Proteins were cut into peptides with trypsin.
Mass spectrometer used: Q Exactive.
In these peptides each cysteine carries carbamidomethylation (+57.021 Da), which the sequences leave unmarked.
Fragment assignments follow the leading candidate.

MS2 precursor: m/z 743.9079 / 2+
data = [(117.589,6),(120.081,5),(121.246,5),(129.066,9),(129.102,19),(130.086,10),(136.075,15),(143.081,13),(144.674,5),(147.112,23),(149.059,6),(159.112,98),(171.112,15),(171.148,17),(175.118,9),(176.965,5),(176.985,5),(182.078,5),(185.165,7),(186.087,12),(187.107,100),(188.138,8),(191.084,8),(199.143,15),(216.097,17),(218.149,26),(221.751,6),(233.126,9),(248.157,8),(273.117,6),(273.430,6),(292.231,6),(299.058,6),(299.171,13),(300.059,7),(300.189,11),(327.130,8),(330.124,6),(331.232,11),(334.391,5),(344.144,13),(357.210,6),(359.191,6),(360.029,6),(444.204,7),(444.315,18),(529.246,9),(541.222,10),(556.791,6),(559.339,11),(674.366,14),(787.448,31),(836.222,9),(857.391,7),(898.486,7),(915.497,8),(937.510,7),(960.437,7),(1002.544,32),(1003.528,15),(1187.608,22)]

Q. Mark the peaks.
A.
y1 +K: 147.112
y2 +A: 218.149
y3 +L: 331.232
y4 +L: 444.315
y5 +D: 559.339
y6 +D: 674.366
y7 +L: 787.448
y8 +Q: 915.497
y9 +S: 1002.544
y11 +GQ: 1187.608
b2 +SV: 187.107
b3 +L: 300.189
b4 +G: 357.210
y1-H2O: 129.102
y1-NH3: 130.086
y8-NH3: 898.486
y10-H2O++: 556.791
a2: 159.112
int(LG): 171.112
int(GQ): 186.087
int(QS): 216.097
int(GQS): 273.117
int(LGQ): 299.171
int(LDD): 344.144
int(SQLD): 444.204

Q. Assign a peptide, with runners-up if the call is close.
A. SVLGQSQLDDLLAK, confident, 99%

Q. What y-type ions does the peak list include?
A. y1, y2, y3, y4, y5, y6, y7, y8, y9 and y11.